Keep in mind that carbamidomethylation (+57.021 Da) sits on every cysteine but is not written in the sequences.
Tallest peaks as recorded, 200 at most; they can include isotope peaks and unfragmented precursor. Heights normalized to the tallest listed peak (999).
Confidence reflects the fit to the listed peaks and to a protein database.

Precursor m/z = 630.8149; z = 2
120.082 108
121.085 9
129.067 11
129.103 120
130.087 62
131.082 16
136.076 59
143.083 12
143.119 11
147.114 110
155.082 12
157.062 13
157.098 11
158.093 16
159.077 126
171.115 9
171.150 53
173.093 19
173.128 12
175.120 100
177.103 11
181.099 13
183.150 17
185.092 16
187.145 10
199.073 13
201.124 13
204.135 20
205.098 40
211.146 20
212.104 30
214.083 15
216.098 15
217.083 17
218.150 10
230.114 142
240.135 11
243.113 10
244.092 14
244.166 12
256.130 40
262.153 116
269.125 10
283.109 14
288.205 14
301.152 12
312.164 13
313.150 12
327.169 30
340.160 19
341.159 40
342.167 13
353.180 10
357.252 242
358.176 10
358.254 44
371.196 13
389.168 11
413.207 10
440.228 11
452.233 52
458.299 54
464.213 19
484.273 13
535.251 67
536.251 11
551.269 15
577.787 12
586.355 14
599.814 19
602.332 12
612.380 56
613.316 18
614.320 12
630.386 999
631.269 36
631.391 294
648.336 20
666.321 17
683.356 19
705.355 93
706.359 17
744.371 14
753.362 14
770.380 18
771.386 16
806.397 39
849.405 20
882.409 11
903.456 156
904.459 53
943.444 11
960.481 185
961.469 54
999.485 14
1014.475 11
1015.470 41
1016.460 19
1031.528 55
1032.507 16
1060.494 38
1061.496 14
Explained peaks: 175.120 y1+; 262.153 y2+; 464.213 y4+; 535.251 y5+; 648.336 y6+; 705.355 y7+; 353.180 y7++; 806.397 y8+; 903.456 y9+; 452.233 y9++; 960.481 y10+; 1031.528 y11+; 159.077 b2+; 230.114 b3+; 301.152 b4+; 358.176 b5+; 999.485 b12+; 158.093 y1-NH3+; 943.444 y10-NH3+; 1014.475 y11-NH3+; 212.104 b3-H2O+; 340.160 b5-H2O+; 131.082 a2+; 129.067 int(GA); 143.083 int(AA); 143.119 int(GL-CO); 155.082 int(GP); 171.115 int(GL); 256.130 int(GPT); 313.150 int(GPTG); 327.169 int(AGPT); 536.251 y5+ M+1; 706.359 y7+ M+1; 904.459 y9+ M+1
Match: TGAAGPTGLASDSR (0.99)
Elemental formula: C50H85N17O21
Calculated monoisotopic mass: 1259.6106 Da
Error: +3.7 ppm
Intensity explained: 33%
Precursor neutral mass: 1259.615 Da
Termini: one end was not made by the enzyme
Stretches of unproven order: T1-G2, S11-D12

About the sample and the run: Biological source: Arabidopsis thaliana. Conditions of this sample: strain: Col-0; genotype: wild type; material: seedlings (cotyledons); treatment: none (no lincomycin); time: 6 days after sowing; extract: soluble protein fraction. Proteins were cut into peptides with trypsin. The mass spectrometer was Q Exactive.